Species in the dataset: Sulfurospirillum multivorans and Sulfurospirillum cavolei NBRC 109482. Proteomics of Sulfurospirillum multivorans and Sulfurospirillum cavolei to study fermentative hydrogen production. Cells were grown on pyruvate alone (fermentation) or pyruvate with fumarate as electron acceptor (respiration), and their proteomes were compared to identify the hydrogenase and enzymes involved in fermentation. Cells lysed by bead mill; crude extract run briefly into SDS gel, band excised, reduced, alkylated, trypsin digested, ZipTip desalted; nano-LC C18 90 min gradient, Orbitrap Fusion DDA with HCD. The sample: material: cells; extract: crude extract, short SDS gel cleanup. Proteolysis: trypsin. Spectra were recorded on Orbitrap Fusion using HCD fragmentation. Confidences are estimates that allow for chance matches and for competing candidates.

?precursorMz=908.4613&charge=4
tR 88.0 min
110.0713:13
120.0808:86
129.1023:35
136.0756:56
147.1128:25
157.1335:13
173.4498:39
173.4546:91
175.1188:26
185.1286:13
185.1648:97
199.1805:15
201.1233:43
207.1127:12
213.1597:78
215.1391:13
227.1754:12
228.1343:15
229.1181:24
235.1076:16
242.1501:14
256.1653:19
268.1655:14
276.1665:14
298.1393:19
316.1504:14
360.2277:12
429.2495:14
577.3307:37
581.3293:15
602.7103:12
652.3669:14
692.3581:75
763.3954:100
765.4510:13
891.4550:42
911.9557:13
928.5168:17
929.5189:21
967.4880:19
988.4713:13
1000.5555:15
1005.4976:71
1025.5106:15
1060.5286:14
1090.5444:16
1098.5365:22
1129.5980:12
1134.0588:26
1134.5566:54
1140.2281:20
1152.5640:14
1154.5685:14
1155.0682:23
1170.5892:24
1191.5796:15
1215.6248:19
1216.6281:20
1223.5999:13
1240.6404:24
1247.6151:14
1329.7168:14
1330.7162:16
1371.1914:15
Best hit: VLFSVQDSGIGIHHDKIEGIFDAFNQADSTITR
Confidence in the match: 90%
Not ruled out: none
PTMs: none
Molecular formula: C161H248N44O52
Intensity explained: 48%
Cleavages seen: 11 of 32
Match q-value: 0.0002
Protein: histidine kinase (SMUL_0766, A0AA86AJT9)
Fragment assignments:
ion	m/z
imm H	110.0713
imm F	120.0808
y1	175.1188
a2	185.1648
int. FS-CO	207.1127
b2	213.1597
int. TI	215.1391
int. VQ	228.1343
int. FS	235.1076
y2	276.1665
b3	360.2277
b4-H2O	429.2495
y5	577.3307
y6	692.3581
y7	763.3954
y8	891.4550
y9-NH3	988.4713
y9	1005.4976
y10-H2O	1134.5566
y31+++	1140.2281
y10	1152.5640
y11	1223.5999